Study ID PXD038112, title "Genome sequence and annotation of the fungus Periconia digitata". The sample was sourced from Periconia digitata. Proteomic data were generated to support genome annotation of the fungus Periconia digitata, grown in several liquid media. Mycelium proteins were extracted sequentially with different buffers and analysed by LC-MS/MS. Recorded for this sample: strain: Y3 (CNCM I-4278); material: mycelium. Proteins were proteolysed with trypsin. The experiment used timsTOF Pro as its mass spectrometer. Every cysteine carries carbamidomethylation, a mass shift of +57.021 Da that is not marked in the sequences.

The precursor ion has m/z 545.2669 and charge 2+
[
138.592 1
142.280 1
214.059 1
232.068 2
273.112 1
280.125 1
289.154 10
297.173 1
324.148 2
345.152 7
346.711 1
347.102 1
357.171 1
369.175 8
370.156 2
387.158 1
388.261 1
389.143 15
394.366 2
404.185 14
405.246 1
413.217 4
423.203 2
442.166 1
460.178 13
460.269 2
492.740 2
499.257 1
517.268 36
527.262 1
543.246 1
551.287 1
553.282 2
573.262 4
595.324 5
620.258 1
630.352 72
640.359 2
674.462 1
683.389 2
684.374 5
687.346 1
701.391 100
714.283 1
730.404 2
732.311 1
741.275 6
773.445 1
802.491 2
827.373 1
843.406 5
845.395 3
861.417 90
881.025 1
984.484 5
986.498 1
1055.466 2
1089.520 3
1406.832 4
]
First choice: DLCALIDNR (99%)
Formula: C44H76N14O16S
Mass error: -8.4 ppm
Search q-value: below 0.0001
Protein: Nuclear pore complex protein (PDIGIT_LOCUS14405, A0A9W4XZ33)
Protein's organism: Periconia digitata
Measured neutral mass: 1088.519 Da
Peaks accounted for: {"289.154": "y2", "387.158": "y3-NH3", "389.143": "b3", "404.185": "y3", "442.166": "b4-H2O", "460.178": "b4", "499.257": "y4-H2O", "517.268": "y4", "573.262": "b5", "630.352": "y5", "683.389": "y6-H2O", "684.374": "y6-NH3", "701.391": "y6", "843.406": "y7-H2O", "861.417": "y7", "1089.520": "parent"}